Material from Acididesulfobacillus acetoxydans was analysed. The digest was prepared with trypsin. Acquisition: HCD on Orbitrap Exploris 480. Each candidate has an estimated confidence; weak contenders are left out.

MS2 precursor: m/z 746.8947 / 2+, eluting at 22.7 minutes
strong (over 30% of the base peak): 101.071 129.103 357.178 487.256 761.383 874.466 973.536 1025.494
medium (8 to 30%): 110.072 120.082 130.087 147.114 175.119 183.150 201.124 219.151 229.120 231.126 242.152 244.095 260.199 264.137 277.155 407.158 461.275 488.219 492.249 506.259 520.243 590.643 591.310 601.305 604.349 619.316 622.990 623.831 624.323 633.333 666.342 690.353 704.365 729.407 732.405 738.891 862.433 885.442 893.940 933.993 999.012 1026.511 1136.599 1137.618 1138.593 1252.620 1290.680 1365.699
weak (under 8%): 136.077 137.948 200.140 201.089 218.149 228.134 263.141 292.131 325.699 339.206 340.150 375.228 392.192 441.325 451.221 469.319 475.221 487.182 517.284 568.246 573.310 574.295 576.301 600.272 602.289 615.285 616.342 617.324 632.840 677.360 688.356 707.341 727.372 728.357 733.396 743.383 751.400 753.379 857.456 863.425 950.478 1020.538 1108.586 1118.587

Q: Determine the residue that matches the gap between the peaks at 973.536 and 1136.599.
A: The observed gap, 163.063, agrees with the residue mass of tyrosine (Y), 163.063.

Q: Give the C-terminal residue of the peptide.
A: Lysine, K.

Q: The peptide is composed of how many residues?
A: The peptide has 13 residues.

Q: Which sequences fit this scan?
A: LDQYVIGQDDAKK (prob. 0.98)

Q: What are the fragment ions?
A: y(1) 147.11, y(4) 461.28, y(5) 576.30, y(6) 704.37, y(7) 761.38, y(8) 874.47, y(9) 973.54, y(10) 1136.60, y(11)²⁺ 632.84, y(12)²⁺ 690.35, b(2) 229.12, b(3) 357.18, b(4) 520.24, b(5) 619.32, b(6) 732.41, y(1)-H2O 129.10, y(1)-NH3 130.09, y(7)-H2O 743.38, y(8)-NH3 857.46, y(10)-H2O 1118.59, y(11)-H2O²⁺ 623.83, y(11)-NH3²⁺ 624.32, b(3)-NH3 340.15, b(5)-H2O 601.31, b(5)-NH3 602.29, a(2) 201.12, a(4) 492.25, int DQY 407.16, imm. Q 101.07, imm. Y 136.08

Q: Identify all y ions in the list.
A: y1, y4, y5, y6, y7, y8, y9, y10, y11 and y12.

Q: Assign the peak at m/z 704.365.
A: Peak m/z 704.365 -> y(6): the last 6 residues (QDDAKK), charge 1+.